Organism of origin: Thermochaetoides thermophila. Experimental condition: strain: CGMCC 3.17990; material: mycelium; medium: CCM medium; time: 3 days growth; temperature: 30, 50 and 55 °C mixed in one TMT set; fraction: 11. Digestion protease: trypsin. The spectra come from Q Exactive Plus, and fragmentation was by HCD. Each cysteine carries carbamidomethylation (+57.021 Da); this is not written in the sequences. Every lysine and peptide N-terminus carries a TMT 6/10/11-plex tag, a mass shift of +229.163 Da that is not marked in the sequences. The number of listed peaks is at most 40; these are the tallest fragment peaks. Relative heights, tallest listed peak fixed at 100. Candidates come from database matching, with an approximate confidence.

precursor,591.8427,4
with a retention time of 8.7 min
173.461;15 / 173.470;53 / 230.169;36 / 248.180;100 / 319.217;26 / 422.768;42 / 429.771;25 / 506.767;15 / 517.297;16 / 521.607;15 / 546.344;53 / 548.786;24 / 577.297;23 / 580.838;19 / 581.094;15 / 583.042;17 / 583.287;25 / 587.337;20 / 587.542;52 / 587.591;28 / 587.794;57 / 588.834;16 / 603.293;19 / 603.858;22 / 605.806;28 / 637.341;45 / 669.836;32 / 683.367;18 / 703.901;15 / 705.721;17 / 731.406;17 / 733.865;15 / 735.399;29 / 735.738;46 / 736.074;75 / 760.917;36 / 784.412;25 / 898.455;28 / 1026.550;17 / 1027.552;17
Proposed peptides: {"KAADNAEN[Deamidated]ETQKK": "possible"}
Annotated peaks: y5^2+ 546.344, b8^2+ 637.341, b4^2+ 422.768, y9^2+ 760.917, tag ion 230.169, parent-NH3^4+ 587.591, y6^2+ 603.858, parent-H2O^4+ 587.337, y8^2+ 703.901